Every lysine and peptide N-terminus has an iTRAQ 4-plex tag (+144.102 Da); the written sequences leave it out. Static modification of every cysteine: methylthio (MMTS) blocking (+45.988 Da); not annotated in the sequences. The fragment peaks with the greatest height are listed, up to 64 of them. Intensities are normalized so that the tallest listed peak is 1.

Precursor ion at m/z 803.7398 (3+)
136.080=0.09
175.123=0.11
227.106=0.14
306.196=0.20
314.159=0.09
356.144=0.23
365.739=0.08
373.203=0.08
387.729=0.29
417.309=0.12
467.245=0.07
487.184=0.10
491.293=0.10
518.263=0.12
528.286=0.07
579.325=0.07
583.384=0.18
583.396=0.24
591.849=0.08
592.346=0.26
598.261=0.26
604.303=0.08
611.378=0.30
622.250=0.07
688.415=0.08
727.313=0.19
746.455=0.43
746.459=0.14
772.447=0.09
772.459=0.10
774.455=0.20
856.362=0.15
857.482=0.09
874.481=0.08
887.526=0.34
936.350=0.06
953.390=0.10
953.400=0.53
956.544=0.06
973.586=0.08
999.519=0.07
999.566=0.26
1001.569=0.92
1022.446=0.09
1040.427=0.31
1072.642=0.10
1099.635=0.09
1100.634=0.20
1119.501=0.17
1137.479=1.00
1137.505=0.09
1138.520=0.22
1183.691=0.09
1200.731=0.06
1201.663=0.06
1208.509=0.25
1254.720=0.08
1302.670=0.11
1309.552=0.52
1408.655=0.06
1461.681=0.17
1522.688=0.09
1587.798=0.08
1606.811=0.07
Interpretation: KGHYLNVTAPSPEEMYER
Estimated probability: 99%
Modifications: only the fixed ones; Chemical formula: C101[13C]6H165N27[15N]2O32S; Precursor mass error: -2.6 ppm; Cleavages seen: 13 of 17; Observed mass: 2408.198 Da; Order taken from the database: G2-H3, M15-R18
Fragment assignments: b3²⁺ at 306.196, int PEE at 356.144, b4²⁺ at 387.729, b1 at 417.309, int PEEM at 487.184, a3 at 583.396, b8-H2O²⁺ at 592.346, y4 at 598.261, b3 at 611.378, y5 at 727.313, a4 at 746.455, b4 at 774.455, y6 at 856.362, b5 at 887.526, y7 at 953.400, b6 at 1001.569, y8 at 1040.427, a7 at 1072.642, b7 at 1100.634, y9 at 1137.479, b8-H2O at 1183.691, b8 at 1201.663, y10 at 1208.509, b9-H2O at 1254.720, y11 at 1309.552, y12 at 1408.655, y13 at 1522.688

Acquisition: The sample was prepared from Acidithiobacillus ferrooxidans ATCC 53993. Sample details: strain: ATCC 53993; material: cells; itraq mix: control (114), adapted to 100 mM CdSO4 (115), 60 min shock in 75 mM CdSO4 (116). Digestion enzyme: trypsin. MS/MS acquired on TripleTOF 5600.